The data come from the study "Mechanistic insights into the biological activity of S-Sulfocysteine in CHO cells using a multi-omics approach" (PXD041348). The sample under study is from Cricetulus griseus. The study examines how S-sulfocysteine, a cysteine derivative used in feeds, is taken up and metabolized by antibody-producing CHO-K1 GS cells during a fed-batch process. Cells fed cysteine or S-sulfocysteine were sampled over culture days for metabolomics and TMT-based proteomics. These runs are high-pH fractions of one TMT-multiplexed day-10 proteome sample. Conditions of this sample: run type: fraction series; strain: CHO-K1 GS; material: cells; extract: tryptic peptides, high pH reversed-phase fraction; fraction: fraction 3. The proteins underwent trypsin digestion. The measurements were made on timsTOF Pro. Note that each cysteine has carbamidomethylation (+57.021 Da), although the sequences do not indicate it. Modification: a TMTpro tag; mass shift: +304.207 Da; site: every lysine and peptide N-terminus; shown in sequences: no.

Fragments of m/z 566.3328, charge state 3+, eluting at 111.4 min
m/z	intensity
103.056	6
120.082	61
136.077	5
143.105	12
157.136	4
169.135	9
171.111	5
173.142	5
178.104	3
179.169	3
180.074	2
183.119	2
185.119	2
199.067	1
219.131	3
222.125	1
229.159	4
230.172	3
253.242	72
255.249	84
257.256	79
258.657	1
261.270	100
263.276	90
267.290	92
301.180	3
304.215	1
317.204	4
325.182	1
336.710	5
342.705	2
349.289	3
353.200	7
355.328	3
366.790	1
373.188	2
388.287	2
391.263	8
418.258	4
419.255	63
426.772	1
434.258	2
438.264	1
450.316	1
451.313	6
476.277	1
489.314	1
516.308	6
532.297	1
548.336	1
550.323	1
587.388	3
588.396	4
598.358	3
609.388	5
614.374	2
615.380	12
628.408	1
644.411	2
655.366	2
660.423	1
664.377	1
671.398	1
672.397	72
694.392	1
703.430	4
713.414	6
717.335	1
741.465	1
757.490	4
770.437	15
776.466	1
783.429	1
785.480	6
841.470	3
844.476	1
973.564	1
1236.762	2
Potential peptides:
1) NPVGIAAGFDK - confident, 99%
Molecular formula: C65[13C]14H127N15[15N]4O21
Monoisotopic mass: 1695.9805 Da
Error: -2.3 ppm
Explained intensity: 28%
Bonds covered: 9 of 10
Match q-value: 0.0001
From protein: Dihydroorotate dehydrogenase (quinone), mitochondrial (Dhodh, G3HAH3)
Position in protein: 89-99
Observed mass: 1695.977 Da
Order taken from the database: F9-D10
Peak identities:
451.313,y(1)
713.414,y(3)
770.437,y(4)
841.470,y(5)
419.255,b(1)
516.308,b(2)
615.380,b(3)
672.397,b(4)
785.480,b(5)
548.336,y(2)-H2O
655.366,b(4)-NH3
391.263,a(1)
757.490,a(5)
120.082,F immonium